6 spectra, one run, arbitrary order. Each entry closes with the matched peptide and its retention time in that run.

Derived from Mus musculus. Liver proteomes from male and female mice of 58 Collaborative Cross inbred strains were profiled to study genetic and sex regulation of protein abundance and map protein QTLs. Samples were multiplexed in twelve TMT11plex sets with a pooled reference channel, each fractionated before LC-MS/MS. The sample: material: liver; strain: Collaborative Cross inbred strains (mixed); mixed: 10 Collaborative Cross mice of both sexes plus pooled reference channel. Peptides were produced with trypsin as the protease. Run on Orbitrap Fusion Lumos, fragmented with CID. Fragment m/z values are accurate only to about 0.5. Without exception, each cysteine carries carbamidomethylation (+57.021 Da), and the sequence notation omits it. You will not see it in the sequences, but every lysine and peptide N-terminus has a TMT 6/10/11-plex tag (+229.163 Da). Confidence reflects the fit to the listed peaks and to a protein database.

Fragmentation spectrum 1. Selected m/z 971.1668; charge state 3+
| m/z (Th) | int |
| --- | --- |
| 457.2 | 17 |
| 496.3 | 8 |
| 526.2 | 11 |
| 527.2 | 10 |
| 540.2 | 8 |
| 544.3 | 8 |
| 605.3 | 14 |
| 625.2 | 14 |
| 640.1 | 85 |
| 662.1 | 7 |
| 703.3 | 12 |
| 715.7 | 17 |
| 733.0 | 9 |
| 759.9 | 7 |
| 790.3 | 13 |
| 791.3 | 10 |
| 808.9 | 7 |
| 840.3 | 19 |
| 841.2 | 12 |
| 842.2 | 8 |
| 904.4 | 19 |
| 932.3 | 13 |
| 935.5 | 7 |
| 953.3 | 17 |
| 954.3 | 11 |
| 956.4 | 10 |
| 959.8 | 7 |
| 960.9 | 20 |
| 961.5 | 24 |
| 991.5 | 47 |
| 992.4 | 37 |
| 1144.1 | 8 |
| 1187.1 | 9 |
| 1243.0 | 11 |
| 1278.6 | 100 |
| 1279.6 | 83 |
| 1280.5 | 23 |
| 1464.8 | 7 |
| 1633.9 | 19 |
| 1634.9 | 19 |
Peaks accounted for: 540.2 [y4]; 703.3 [y5]; 840.3 [y6]; 953.3 [y7]; 1278.6 [y10]; 640.1 [y10++]; 1464.8 [y12]; 733.0 [y12++]; 960.9 [y16++]; 605.3 [b3]; 662.1 [b4]; 904.4 [b6]; 991.5 [b7]; 496.3 [b7++]; 1633.9 [b13]; 1187.1 [b19++]; 935.5 [y7-H2O]; 790.3 [b5 or y13++]; 841.2 [y6 M+1]; 954.3 [y7 M+1]; 992.4 [b7 M+1]; 1279.6 [y10 M+1]; 1634.9 [b13 M+1]
Leading candidate: YVLGQNSPPFDSVPEVIHYYTTR, 99%
Retention time: 129.7 min

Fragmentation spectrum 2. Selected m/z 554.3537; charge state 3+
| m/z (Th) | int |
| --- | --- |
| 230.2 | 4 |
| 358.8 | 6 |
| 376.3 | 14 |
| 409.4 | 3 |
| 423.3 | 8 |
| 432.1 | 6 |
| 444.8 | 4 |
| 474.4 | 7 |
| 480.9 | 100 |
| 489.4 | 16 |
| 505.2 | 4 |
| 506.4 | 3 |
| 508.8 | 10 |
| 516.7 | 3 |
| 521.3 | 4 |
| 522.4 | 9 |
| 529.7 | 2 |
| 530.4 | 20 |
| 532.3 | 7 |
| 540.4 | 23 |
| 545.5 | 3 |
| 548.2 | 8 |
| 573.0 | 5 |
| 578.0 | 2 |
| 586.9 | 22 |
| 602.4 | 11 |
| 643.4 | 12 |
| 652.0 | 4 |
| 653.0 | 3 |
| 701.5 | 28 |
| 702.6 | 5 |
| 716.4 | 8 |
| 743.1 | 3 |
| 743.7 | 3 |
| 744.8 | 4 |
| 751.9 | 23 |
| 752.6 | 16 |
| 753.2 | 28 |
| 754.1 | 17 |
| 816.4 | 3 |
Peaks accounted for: 376.3 [y1]; 489.4 [y2]; 602.4 [y3]; 701.5 [y4]; 716.4 [b2]; 358.8 [b2++]; 423.3 [b3++]; 480.9 [b4++]; 530.4 [b5++]; 586.9 [b6++]; 643.4 [b7++]; 521.3 [b5-H2O++]; 702.6 [y4 M+1]
Leading candidate: KEEDVIIK, 99%
Retention time: 26.2 min

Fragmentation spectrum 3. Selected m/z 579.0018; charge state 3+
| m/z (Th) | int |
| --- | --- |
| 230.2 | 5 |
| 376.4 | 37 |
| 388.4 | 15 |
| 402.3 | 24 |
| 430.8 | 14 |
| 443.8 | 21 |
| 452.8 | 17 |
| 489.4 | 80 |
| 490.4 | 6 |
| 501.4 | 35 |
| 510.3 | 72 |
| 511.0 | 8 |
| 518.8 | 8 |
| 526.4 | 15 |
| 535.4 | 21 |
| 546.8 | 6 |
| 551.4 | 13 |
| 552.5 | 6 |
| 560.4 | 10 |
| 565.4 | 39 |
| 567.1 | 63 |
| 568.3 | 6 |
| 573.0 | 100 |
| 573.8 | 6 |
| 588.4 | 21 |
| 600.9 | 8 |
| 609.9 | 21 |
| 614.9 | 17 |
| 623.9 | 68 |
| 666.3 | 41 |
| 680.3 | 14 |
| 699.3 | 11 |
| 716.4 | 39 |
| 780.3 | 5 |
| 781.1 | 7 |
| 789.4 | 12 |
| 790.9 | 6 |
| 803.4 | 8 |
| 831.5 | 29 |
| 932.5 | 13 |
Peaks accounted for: 376.4 [y1]; 489.4 [y2]; 588.4 [y3]; 716.4 [y4]; 831.5 [y5]; 932.5 [y6]; 535.4 [y7++]; 551.4 [b3]; 666.3 [b4]; 803.4 [b5]; 402.3 [b5++]; 452.8 [b6++]; 510.3 [b7++]; 623.9 [b9++]; 680.3 [b10++]; 699.3 [y4-NH3]; 526.4 [y7-H2O++]; 443.8 [b6-H2O++]; 501.4 [b7-H2O++]; 565.4 [b8-H2O++]; 614.9 [b9-H2O++]; 573.0 [prec-H2O+++]; 490.4 [y2 M+1]; 552.5 [b3 M+1]
Leading candidate: LAHDHTDQVIK, 99%
Retention time: 13.6 min

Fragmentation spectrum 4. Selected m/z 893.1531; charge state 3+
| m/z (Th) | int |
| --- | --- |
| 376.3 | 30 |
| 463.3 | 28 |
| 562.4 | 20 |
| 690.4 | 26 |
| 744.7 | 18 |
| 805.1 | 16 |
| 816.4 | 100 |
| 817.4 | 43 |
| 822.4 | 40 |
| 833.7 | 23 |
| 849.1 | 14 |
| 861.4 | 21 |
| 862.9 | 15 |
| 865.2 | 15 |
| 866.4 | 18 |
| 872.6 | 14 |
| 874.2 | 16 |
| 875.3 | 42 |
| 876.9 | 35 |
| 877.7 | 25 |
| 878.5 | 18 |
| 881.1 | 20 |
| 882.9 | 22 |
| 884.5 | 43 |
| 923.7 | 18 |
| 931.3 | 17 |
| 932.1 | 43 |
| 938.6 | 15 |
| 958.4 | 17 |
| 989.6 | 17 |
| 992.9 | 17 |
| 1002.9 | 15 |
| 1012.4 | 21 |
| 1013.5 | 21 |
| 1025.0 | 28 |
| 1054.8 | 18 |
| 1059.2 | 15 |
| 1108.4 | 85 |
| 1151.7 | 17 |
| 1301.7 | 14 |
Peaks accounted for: 376.3 [y1]; 463.3 [y2]; 562.4 [y3]; 690.4 [y4]; 805.1 [y12++]; 833.7 [y13++]; 882.9 [y14++]; 931.3 [y15++]; 816.4 [b5]; 1012.4 [b7]; 1108.4 [b18++]; 1151.7 [y8 or b19++]; 817.4 [b5 M+1]
Leading candidate: QVM[Oxidation]VIPVGPACENYALQVSK, 99%
Retention time: 99.4 min

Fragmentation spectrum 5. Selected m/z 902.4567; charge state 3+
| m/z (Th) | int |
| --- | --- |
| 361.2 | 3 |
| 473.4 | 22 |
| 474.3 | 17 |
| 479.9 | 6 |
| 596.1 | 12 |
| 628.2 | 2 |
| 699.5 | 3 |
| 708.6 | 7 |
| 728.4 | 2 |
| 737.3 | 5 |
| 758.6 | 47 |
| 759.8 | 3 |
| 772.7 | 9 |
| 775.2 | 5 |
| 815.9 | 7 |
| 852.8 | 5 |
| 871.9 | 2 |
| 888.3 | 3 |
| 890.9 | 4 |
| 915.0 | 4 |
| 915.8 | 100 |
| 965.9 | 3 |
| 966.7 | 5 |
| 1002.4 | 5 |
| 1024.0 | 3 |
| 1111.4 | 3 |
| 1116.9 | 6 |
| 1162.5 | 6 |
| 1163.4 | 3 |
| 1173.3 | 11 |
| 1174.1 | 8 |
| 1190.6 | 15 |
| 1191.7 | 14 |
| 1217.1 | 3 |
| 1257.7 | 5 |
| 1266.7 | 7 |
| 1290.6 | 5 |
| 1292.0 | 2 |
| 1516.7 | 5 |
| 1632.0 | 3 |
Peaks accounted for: 361.2 [y3]; 474.3 [y4]; 775.2 [y7]; 1002.4 [y9]; 1162.5 [y10]; 1290.6 [y12]; 758.6 [y14++]; 815.9 [y15++]; 915.8 [y17++]; 728.4 [b4]; 1190.6 [b8]; 596.1 [b8++]; 737.3 [b11++]; 772.7 [b12++]; 852.8 [b13++]; 965.9 [b15++]; 1024.0 [b16++]; 1116.9 [b18++]; 1173.3 [b19++]; 1163.4 [y10 M+1]; 1191.7 [b8 M+1]
Leading candidate: HFLTFTVDPQGACNLDDALSVR, 99%
Retention time: 113.7 min

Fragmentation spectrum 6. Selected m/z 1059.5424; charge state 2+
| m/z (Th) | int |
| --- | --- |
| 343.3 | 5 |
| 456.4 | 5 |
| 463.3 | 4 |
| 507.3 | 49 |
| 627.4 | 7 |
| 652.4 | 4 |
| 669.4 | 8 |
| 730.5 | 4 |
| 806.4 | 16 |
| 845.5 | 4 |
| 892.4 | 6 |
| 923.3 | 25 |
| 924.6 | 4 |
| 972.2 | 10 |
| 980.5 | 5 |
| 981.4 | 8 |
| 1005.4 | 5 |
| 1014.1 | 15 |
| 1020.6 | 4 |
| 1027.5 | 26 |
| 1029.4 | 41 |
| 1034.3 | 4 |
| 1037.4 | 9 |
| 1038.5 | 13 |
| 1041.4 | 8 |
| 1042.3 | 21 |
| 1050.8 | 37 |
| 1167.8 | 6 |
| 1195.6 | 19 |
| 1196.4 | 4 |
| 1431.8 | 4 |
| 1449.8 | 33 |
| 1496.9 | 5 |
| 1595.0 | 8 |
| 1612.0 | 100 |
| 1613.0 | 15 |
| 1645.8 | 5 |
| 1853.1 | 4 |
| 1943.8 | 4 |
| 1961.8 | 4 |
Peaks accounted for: 507.3 [y4]; 923.3 [y8]; 1449.8 [y12]; 343.3 [b1]; 456.4 [b2]; 669.4 [b4]; 1195.6 [b8]; 1496.9 [b11]; 1612.0 [b12]; 806.4 [b12++]; 1943.8 [b15]; 1034.3 [y9-H2O]; 1431.8 [y12-H2O]; 1645.8 [y14-NH3]; 652.4 [b4-NH3]; 1595.0 [b12-NH3]; 1038.5 [a7]; 1167.8 [a8]; 1050.8 [prec-H2O++]; 1196.4 [b8 M+1]; 1613.0 [b12 M+1]
Leading candidate: LIGRPWNEGMLDTACR, 99%
Retention time: 64.6 min